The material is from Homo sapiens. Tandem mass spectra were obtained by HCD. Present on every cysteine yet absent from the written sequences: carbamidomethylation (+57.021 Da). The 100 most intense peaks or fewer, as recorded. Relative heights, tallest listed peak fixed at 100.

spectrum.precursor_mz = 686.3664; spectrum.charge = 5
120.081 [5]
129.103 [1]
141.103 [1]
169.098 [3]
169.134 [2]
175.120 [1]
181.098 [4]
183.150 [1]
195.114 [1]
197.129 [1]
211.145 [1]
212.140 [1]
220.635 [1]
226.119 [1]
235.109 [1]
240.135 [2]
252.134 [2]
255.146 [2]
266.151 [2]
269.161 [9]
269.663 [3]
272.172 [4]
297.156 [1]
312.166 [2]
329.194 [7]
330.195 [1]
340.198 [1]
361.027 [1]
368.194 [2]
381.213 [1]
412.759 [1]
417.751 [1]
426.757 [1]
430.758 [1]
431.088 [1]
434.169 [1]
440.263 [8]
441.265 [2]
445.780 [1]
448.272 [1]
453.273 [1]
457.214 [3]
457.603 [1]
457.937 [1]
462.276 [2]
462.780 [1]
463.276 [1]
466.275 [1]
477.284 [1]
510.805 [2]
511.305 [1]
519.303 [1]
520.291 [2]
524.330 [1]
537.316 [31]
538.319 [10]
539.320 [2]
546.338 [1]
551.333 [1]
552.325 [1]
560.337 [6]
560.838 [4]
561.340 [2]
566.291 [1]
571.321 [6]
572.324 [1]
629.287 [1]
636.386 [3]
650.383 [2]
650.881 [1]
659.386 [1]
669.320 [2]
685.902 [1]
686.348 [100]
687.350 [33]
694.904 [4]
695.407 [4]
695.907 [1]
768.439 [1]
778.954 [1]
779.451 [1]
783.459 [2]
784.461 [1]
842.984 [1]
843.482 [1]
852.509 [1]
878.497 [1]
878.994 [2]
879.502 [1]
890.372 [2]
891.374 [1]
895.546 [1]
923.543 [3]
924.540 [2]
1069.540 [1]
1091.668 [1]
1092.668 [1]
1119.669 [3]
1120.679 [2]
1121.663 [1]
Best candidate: RKPAAGLSAAPVPTAPAAGAPLMDFGNDFVPPAPR - secure
Formula: C155H243N43O43S
Error: +2.5 ppm
Matched intensity: 47%
Protein: Reticulon-4 (RTN4, Q9NQC3)
Fragment annotation: Imm-F (120.081) | int(PA-CO) (141.103) | int(PA) (169.098) | int(PV-CO) (169.134) | y1+ (175.120) | int(PL-CO) (183.150) | int(PP) (195.114) | int(PV) (197.129) | int(PL) (211.145) | y4++ (220.635) | int(GAP) (226.119) | int(PAA) (240.135) | y2-NH3+ (255.146) | int(PPA) (266.151) | y5++ (269.161) | y5++ isotope (269.663) | y2+ (272.172) | int(PAAG) (297.156) | int(PAAGA) (368.194) | b9-H2O++ (417.751) | b9++ (426.757) | int(DFGN) (434.169) | y4+ (440.263) | y4+ isotope (441.265) | b10-H2O++ (453.273) | int(PLMD) (457.214) | b10++ (462.276) | b10++ isotope (462.780) | b11++ (510.805) | b11++ isotope (511.305) | y5-NH3+ (520.291) | b5+ (524.330) | y5+ (537.316) | y5+ isotope (538.319) | y5+ 2nd isotope (539.320) | b12-H2O++ (551.333) | b12++ (560.337) | b12++ isotope (560.838) | b12++ 2nd isotope (561.340) | y6+ (636.386) | b14-H2O++ (650.383) | b14-H2O++ isotope (650.881) | b14++ (659.386) | b15++ (694.904) | b15++ isotope (695.407) | b15++ 2nd isotope (695.907) | b17++ (778.954) | y7+ (783.459) | y7+ isotope (784.461) | b19++ (842.984) | b19++ isotope (843.482) | b9+ (852.509) | b20++ (878.497) | b20++ isotope (878.994) | b20++ 2nd isotope (879.502) | a10+ (895.546) | b10+ (923.543) | b10+ isotope (924.540) | y10+ (1069.540) | a12+ (1091.668) | a12+ isotope (1092.668) | b12+ (1119.669) | b12+ isotope (1120.679)